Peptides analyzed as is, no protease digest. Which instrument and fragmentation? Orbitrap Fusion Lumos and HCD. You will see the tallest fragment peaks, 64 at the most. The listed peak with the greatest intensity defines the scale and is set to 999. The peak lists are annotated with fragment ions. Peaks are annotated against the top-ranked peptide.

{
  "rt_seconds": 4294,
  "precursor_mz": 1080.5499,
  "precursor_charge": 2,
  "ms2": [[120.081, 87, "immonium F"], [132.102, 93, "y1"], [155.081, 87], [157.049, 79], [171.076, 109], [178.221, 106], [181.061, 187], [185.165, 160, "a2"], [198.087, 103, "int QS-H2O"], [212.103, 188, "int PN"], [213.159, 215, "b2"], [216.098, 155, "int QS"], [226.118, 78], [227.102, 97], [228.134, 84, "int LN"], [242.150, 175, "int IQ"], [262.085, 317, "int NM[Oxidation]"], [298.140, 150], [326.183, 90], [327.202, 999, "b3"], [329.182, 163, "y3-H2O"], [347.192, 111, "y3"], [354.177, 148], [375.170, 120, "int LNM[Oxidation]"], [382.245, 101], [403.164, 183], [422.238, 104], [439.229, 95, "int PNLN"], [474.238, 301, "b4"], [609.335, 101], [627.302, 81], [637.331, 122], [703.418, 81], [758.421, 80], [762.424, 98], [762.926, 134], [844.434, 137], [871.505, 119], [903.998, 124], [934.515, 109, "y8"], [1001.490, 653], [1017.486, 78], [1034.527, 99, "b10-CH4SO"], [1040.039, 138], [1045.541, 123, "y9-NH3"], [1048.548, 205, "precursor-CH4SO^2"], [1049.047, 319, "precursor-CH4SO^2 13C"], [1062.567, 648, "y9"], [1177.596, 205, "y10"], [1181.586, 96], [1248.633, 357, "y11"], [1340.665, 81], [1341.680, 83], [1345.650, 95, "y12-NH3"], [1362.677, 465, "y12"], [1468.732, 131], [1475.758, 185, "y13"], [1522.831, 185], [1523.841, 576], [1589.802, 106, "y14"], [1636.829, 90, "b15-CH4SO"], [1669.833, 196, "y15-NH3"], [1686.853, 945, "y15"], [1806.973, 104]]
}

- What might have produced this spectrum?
  1. VLNM[Oxidation]PNLNADQRNGFIQSL (confident)

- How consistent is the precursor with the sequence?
  m/z (calc) = 1080.5469; error = +2.7 ppm.

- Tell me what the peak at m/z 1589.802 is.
  Identity of m/z 1589.802: y14 - the last 14 residues (NLNADQRNGFIQSL), charge 1+.